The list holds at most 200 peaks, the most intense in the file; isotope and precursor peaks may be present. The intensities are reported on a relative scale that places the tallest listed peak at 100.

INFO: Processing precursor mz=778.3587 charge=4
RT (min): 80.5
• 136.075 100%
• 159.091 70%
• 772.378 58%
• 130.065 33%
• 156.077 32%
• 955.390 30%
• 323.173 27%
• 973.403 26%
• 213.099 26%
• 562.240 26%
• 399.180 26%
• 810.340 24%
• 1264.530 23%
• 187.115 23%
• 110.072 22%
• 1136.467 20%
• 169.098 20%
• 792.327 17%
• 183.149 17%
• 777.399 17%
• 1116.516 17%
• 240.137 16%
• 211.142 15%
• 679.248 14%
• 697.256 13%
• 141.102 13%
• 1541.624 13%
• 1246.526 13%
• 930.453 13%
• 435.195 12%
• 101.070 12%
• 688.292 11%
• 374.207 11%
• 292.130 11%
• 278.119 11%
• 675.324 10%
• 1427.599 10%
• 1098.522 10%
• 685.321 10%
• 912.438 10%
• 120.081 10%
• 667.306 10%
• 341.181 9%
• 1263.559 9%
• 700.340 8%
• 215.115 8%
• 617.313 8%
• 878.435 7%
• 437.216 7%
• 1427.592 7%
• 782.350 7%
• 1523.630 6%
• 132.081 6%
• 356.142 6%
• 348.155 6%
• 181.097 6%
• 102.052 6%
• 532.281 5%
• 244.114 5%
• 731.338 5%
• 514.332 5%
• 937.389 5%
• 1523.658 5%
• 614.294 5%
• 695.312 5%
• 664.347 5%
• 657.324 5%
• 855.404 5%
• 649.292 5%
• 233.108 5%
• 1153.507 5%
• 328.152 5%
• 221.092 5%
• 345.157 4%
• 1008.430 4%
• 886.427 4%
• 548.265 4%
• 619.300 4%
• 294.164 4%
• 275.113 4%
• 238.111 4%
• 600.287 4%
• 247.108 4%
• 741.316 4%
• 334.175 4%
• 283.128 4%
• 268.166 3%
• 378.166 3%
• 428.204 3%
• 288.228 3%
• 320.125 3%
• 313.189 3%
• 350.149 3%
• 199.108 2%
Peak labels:
Imm-Q 101.070
Imm-H 110.072
Imm-Y 136.075
int PA-CO 141.102
y1 156.077
Imm-W 159.091
int PA 169.098
int TP-H2O 181.097
int PL-CO 183.149
int TP 199.108
int PL 211.142
y2 213.099
int YQ 292.130
int PAAT 341.181
int WGT 345.157
int YW 350.149
int PLY 374.207
y3 399.180
y7++ 437.216
y4 562.240
y5 675.324
b5-H2O 679.248
b5 697.256
y6 772.378
a6 782.350
b6-H2O 792.327
b6 810.340
y8-H2O 912.438
y8 930.453
b7-H2O 955.390
b7 973.403
y9-H2O 1098.522
y9 1116.516
b8 1136.467
b9-H2O 1246.526
b9 1264.530
b10 1427.592
b11-H2O 1523.630
b11 1541.624
Match: EEDWHLYYQYNPAATIWGTPLYWGH (very high, 99%)
Mods: none | Formula: C150H192N34O40 | Calculated mass: 3109.4035 Da | Error: +0.7 ppm | Intensity explained: 66% | Cleavages seen: 16 of 24 | Neutral mass: 3109.406 Da | Peptide ends: one end was not made by the enzyme | Residues whose order the peaks leave open: E1-H5, P12-I16

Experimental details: Digestion was done with trypsin.